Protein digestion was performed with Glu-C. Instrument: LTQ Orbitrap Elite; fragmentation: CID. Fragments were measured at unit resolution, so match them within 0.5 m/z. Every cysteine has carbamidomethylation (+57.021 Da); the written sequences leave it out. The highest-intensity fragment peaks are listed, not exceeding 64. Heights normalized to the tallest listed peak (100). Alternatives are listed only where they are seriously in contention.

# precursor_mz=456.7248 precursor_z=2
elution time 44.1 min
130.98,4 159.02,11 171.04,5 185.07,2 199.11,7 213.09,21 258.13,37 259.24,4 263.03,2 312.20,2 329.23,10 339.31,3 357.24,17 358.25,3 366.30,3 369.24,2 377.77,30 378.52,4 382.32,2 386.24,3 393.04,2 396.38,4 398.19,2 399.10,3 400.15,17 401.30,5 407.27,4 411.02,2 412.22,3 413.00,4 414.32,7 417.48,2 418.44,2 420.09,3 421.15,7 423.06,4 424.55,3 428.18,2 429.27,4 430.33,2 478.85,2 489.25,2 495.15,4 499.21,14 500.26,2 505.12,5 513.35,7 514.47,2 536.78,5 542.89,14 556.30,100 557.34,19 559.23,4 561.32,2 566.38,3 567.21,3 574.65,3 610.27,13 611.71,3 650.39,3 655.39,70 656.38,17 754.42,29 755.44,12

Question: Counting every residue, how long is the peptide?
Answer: Its length is 9 residues.

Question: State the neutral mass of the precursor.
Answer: Subtract 1.00728 from the m/z and multiply the result by 2: 911.435 Da.

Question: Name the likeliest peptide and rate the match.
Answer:
  SAVVGVHDE, probability 0.99

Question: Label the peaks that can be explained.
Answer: y5 (556.30), y6 (655.39), b3 (258.13), y7(2+) (377.77), y7 (754.42), y5 M+1 (557.34), y6 M+1 (656.38), b4 (357.24), y3 (400.15), y4 (499.21), y7 M+1 (755.44), b2 (159.02), a4 (329.23), b5 (414.32), b6 (513.35), y3 M+1 (401.30), b4 M+1 (358.25), b7 (650.39), b4-18 (339.31), a5 (386.24), y2 (263.03), y4 M+1 (500.26), b6 M+1 (514.47)

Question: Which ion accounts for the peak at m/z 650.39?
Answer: m/z 650.39: b7, the first 7 residues (SAVVGVH), charge 1+.

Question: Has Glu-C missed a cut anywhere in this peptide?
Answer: No.